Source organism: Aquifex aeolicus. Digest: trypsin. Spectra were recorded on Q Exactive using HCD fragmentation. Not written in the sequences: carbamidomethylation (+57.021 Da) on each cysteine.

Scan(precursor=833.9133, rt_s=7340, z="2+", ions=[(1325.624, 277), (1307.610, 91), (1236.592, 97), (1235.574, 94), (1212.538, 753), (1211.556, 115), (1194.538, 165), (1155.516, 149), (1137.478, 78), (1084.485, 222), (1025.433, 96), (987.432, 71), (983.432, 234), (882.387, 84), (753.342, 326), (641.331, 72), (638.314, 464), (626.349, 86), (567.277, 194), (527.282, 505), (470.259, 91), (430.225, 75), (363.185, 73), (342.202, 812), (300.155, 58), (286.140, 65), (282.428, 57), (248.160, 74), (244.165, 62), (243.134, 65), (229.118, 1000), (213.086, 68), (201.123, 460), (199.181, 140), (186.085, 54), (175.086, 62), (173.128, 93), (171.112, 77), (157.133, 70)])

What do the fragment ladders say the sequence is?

Precursor neutral mass is 1665.812 Da (m/z 833.9133, charge state 2+).

y ions in order from the C-terminus, measured from water plus a proton (19.018):
y2 248.160: +229.142 = a gap that could be K + T
y3 363.185: +115.025 = D
y5 567.277: +204.092 = a gap that could be F + G
y6 638.314: +71.037 = A
y7 753.342: +115.028 = a gap consistent with D
y8 882.387: +129.045 = E
y9 983.432: +101.045 = T
y10 1084.485: +101.053 = T
y11 1155.516: +71.031 = A
y12 1212.538: +57.022 = G
y13 1325.624: +113.086 = L/I
Going from the last y ion to the whole peptide (MH+): 341.20 = a gap that this step does not resolve

Here is the b series, read from the N-terminus and starting from a proton (1.007):
b2 229.118: +228.111 = a gap that could be D + L/I, or E + V, or M + P
b3 342.202: +113.084 = L/I

Sequence with mass gaps: [gap 228.111]LLGATTE[gap 115.028]A[gap 204.092]D[gap 229.142]. Any L could be I.

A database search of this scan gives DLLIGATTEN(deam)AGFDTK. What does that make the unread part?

228.111: DL, 228.111 by calculation
115.028: N(deam), 115.027 by calculation
204.092: GF, 204.090 by calculation
229.142: TK, 229.143 by calculation
Its calculated mass is 1665.810 Da, and the precursor gives 1665.812.

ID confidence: very high
Peaks accounted for:
  248.16 y2
  363.19 y3
  567.28 y5
  638.31 y6
  753.34 y7
  882.39 y8
  983.43 y9
  1084.49 y10
  1155.52 y11
  1212.54 y12
  1325.62 y13
  229.12 b2
  342.20 b3
  1194.54 y12-18
  1307.61 y13-18
  201.12 a2
  171.11 int IG